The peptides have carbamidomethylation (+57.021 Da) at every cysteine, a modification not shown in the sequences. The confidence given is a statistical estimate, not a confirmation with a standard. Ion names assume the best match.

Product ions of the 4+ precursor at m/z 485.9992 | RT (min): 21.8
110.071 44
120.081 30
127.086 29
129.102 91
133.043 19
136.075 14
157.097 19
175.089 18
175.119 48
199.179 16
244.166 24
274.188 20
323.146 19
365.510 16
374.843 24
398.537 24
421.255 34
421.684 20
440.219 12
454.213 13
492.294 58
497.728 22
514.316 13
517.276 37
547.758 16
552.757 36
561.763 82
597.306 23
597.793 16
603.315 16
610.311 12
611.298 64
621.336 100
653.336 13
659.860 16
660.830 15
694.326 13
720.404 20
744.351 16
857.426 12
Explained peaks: 175.119 -> y1, 274.188 -> y2, 421.255 -> y3, 492.294 -> y4, 621.336 -> y5, 720.404 -> y6, 323.146 -> b3, 454.213 -> b8++, 497.728 -> b9++, 561.763 -> b10++, 374.843 -> b10+++, 611.298 -> b11++, 660.830 -> b12++, 552.757 -> b10-H2O++, 110.071 -> immonium H, 120.081 -> immonium F
Rank 1: ANHPHNVHSQVVEAFVR (strong)
Molecular formula: C85H129N29O24
Theoretical neutral mass: 1939.9765 Da
Explained intensity: 55%
From protein: Death domain-containing protein CRADD (Cradd, O88843)

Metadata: Sampled organism(s): Mus musculus. Sample conditions: material: primary myoblasts; genotype: floxed control (Tnf flox); time: 2 days differentiation; extract: cytoplasmic protein fraction. Enzymatic digestion was performed using trypsin. Tandem mass spectra were obtained on Orbitrap Exploris 480 by means of HCD fragmentation.